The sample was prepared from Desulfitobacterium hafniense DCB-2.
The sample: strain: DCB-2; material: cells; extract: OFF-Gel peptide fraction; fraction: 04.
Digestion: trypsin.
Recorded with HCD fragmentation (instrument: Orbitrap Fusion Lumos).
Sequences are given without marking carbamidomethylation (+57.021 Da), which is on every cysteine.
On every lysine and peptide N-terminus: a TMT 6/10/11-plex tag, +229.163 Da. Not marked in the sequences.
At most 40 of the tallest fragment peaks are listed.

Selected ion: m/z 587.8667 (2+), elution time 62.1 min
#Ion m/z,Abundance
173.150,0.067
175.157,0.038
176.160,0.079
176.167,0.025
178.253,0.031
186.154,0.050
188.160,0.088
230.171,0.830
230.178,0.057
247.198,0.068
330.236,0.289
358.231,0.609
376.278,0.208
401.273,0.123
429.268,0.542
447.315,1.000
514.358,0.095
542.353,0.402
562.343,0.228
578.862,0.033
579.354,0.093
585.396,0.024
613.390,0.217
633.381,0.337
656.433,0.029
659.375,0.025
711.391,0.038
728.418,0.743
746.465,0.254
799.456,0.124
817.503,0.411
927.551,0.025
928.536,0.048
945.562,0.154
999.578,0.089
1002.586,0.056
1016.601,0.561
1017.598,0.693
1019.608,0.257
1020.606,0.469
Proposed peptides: {"QALADAK": "99%"}
Formula: C46[13C]8H93N11[15N]2O15; Precursor mass error: +5.6 ppm; Share of listed intensity explained: 69%; Protein match: Chaperone protein DnaK (dnaK, B8FUN4); Measured neutral mass: 1173.719 Da; Residues the ladder does not order: none
Assigned peaks:
cleaved tag	230.17
a1	330.24
b1	358.23
y1	376.28
a2	401.27
b2	429.27
y2	447.32
a3	514.36
b3	542.35
y3	562.34
parent-H2O^2+	578.86
parent-NH3^2+	579.35
a4	585.40
b4	613.39
y4	633.38
b5-NH3	711.39
b5	728.42
y5	746.47
b6	799.46
y6	817.50